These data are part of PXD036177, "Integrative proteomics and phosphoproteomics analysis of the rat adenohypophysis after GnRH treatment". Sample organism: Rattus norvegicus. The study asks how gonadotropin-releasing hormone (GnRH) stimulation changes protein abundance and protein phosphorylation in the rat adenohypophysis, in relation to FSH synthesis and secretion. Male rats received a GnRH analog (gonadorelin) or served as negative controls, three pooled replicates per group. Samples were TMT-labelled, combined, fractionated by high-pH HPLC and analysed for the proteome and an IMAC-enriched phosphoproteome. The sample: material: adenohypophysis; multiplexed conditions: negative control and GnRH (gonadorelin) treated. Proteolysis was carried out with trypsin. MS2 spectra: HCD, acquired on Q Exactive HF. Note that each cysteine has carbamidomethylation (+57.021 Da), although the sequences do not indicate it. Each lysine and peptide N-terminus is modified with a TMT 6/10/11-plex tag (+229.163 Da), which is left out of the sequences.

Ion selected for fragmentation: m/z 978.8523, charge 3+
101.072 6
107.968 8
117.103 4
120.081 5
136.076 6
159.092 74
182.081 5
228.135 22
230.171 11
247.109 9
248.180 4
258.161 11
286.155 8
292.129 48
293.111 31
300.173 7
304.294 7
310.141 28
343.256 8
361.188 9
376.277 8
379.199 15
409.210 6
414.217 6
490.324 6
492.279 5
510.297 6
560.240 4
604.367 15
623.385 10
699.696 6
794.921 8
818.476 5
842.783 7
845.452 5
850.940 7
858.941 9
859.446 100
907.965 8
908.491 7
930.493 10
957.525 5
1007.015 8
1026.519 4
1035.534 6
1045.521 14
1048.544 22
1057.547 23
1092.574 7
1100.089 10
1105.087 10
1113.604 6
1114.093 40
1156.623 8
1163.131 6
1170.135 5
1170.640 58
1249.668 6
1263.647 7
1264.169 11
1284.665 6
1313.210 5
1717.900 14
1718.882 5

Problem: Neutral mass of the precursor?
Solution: First m/z − 1.00728, then × 3: 2933.535 Da.

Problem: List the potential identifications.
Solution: LFNPNDDGKEEPPTTLLWVQY (confidence 0.99)

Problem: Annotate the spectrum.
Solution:
| m/z | ion |
|---|---|
| 101.072 | imm. Q |
| 120.081 | imm. F |
| 136.076 | imm. Y |
| 159.092 | imm. W |
| 182.081 | y1 |
| 228.135 | int VQ |
| 230.171 | whole tag |
| 258.161 | int WV-CO |
| 286.155 | int WV |
| 292.129 | y2-H2O |
| 293.111 | y2-NH3 |
| 300.173 | int LW |
| 310.141 | y2 |
| 343.256 | b1 |
| 409.210 | y3 |
| 414.217 | int WVQ |
| 490.324 | b2 |
| 510.297 | int PPTTL |
| 604.367 | b3 |
| 794.921 | b10++ |
| 850.940 | b11-NH3++ |
| 859.446 | b11++ |
| 907.965 | b12++ |
| 908.491 | y13-NH3++ |
| 930.493 | b6 |
| 1007.015 | b14++ |
| 1045.521 | b7 |
| 1048.544 | b15-H2O++ |
| 1057.547 | b15++ |
| 1105.087 | b16-H2O++ |
| 1114.093 | b16++ |
| 1170.640 | b17++ |
| 1313.210 | b19++ |
| 1717.900 | b11 |

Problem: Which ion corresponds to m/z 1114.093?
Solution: The ion b16++ gives the peak at m/z 1114.093; it corresponds to the first 16 residues (LFNPNDDGKEEPPTTL), charge 2+.

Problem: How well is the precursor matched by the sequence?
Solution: Referenced to the computed m/z of 978.8478, the error is +4.6 ppm.

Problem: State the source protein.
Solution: N(alpha)-acetyltransferase 15, NatA auxiliary subunit (Naa15, D3ZD89), residues 358 to 378.